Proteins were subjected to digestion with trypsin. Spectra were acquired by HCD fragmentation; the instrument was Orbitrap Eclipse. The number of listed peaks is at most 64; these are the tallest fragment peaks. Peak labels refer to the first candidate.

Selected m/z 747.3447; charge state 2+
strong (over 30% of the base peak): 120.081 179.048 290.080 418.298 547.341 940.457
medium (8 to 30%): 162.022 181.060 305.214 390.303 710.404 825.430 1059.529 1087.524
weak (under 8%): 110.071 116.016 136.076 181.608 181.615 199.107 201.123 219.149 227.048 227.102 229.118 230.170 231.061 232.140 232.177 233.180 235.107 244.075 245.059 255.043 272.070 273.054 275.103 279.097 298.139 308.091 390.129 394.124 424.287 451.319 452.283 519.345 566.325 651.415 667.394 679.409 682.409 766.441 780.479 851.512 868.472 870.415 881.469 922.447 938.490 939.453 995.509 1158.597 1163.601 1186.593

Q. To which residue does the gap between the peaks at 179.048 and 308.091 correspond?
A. They sit 129.043 apart, and that matches glutamate (E) (residue mass 129.043).

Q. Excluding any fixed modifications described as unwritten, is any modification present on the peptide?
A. Yes, the following: a TMTpro tag on the N-terminus and carbamidomethylation on C9.

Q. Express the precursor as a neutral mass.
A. The calculation (m/z − 1.00728) × 2 returns 1492.675 Da.

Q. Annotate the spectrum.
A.
940.457  b5
290.080  y2-H2O
179.048  y1
547.341  b2
120.081  immonium F
418.298  b1
1087.524  b6
1059.529  a6
825.430  b4
305.214  tag ion
390.303  a1
710.404  b3
308.091  y2
136.076  immonium Y
394.124  YDD internal
279.097  YD internal
519.345  a2
229.118  VE internal
682.409  a3
201.123  VE-CO internal
1158.597  a7
1186.593  b7
922.447  b5-H2O
231.061  DD internal

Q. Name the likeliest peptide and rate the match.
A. [TMTpro]-IEYDDFVEC[Carbamidomethyl] (confidence 0.99)

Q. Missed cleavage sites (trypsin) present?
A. Zero missed sites.

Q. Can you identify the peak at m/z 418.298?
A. m/z 418.298 = b1; the first residue (I), charge 1+.